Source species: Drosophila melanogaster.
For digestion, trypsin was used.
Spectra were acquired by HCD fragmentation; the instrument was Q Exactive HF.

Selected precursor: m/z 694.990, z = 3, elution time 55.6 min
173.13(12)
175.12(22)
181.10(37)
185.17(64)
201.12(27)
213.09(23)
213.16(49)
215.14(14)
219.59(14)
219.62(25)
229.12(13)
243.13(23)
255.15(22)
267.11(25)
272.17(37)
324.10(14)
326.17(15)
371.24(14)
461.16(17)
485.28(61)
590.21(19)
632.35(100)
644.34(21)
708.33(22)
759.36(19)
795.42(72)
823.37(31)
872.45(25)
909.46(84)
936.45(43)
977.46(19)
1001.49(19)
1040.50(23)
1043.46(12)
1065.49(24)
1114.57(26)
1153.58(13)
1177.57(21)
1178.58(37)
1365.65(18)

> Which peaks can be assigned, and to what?
632.35	y(5)
909.46	y(7)
795.42	y(6)
485.28	y(4)
272.17	y(2)
201.12	internal DL-CO
267.11	internal HE
1040.50	y(8)
213.09	internal PD
175.12	y(1)
255.15	y(2)-NH3
590.21	b(4)
1365.65	y(11)
461.16	b(3)
326.17	internal PDL
324.10	b(2)
371.24	y(3)
1153.58	y(9)
229.12	internal DL
1043.46	b(8)

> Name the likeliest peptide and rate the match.
* YC(cam)HEKPDLMNYFNVPR	almost certain, 99%
Probably mixed in: LVLELDGETVM(ox)R (2+), giving b(2) 213.16, y(6) 708.33, y(7) 823.37, y(8) 936.45, y(9) 1065.49, y(10) 1178.58